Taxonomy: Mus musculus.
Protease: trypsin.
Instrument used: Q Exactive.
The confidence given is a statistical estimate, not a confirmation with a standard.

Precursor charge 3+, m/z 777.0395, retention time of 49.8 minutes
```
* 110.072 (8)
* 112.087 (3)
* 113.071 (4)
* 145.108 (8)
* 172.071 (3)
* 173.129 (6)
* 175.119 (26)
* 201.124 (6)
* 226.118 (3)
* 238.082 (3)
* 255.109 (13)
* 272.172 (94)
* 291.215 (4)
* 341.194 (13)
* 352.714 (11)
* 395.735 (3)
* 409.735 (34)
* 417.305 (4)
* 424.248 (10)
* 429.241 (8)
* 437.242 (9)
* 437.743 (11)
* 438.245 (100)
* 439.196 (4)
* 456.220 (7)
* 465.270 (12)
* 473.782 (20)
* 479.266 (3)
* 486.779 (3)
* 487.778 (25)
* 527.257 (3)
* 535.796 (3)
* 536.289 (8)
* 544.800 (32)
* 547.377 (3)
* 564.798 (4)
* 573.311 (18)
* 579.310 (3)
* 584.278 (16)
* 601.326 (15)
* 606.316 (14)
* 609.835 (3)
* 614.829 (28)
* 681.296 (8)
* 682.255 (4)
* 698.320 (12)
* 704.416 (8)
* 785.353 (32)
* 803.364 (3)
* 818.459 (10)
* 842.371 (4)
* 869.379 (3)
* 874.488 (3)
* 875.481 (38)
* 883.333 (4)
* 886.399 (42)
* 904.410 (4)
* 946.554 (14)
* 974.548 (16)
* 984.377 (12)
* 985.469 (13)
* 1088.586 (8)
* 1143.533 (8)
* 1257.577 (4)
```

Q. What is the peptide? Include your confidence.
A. [+144.1021]-K[+144.1021]GTENGVNGTVTSNGADS[+79.9663]PR [0.99]

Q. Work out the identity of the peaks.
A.
y(1) +R	175.119
y(2) +P	272.172
y(6)	682.255
y(8) +SN	883.333
y(9) +T	984.377
b(1) +[+144.1021]-K[+144.1021]	417.305
b(4) +GTE	704.416
b(4)++	352.714
b(5) +N	818.459
b(5)++	409.735
b(6) +G	875.481
b(6)++	438.245
b(7) +V	974.548
b(7)++	487.778
b(8) +N	1088.586
b(8)++	544.800
b(9)++ +G	573.311
y(3)-H3PO4	341.194
y(4)-H3PO4	456.220
y(5)-H3PO4	527.257
y(6)-H3PO4	584.278
y(7)-H3PO4	698.320
y(8)-H3PO4	785.353
y(9)-H3PO4	886.399
y(10)-H3PO4	985.469
y(12)-H3PO4	1143.533
y(13)-H3PO4	1257.577
b(6)-H2O++	429.241
b(7)-NH3++	479.266
b(8)-H2O++	535.796
b(8)-NH3++	536.289
b(9)-NH3++	564.798
b(10)-H2O++	614.829
a(3)	547.377
a(7)	946.554
int(NG)	172.071
int(TV-CO)	173.129
int(TV)	201.124
immonium R-NH3	112.087
cleaved tag	145.108